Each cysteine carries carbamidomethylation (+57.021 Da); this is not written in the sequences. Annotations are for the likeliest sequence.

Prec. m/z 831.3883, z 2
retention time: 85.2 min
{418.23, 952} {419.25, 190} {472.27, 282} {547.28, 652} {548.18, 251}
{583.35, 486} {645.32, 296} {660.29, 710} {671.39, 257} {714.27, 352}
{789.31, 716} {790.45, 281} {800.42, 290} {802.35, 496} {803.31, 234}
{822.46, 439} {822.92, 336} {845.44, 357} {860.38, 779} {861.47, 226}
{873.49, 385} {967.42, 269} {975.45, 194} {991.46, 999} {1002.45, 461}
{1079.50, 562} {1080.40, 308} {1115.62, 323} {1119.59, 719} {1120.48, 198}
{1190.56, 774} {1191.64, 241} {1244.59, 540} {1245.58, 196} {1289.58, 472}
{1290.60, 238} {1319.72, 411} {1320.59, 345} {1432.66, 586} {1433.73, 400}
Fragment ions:
y4+ 418.23
y4+ M+1 419.25
b4+ 472.27
y5+ 547.28
y5+ M+1 548.18
y6+ or y12++ 660.29
b6+ 671.39
y7+ 789.31
y7+ M+1 790.45
b7+ 802.35
b7+ M+1 803.31
precursor-H2O++ 822.46
y8+ 860.38
y8+ M+1 861.47
b8+ 873.49
y9+ 991.46
b9+ 1002.45
b10+ 1115.62
y10+ 1119.59
y10+ M+1 1120.48
y11+ 1190.56
y11+ M+1 1191.64
b11+ 1244.59
b11+ M+1 1245.58
y12+ 1319.72
y12+ M+1 1320.59
y13+ 1432.66
y13+ M+1 1433.73
Potential peptides: {"TQLEAQMAELEGADR": 0.99}
Modified residues: none
Molecular formula: C67H112N20O27S
Mass error: -6.4 ppm
Bonds covered: 10 of 14
Protein match: cysteine-S-conjugate beta-lyase (AB1Y20_003963, A0AB34J873)
Position in protein: 95-109
Measured neutral mass: 1660.762 Da

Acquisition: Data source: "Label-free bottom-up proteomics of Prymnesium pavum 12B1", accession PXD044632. In terms of species, the sample is from Prymnesium parvum. Conditions of this sample: strain: 12B1; material: lyophilized cell pellet; extract: tryptic peptides (urea/SDS lysate). The digest was prepared with trypsin. The peptide ions were fragmented by CID; the mass spectrometer was Orbitrap Fusion. MS2 resolution: low (0.5 m/z tolerance).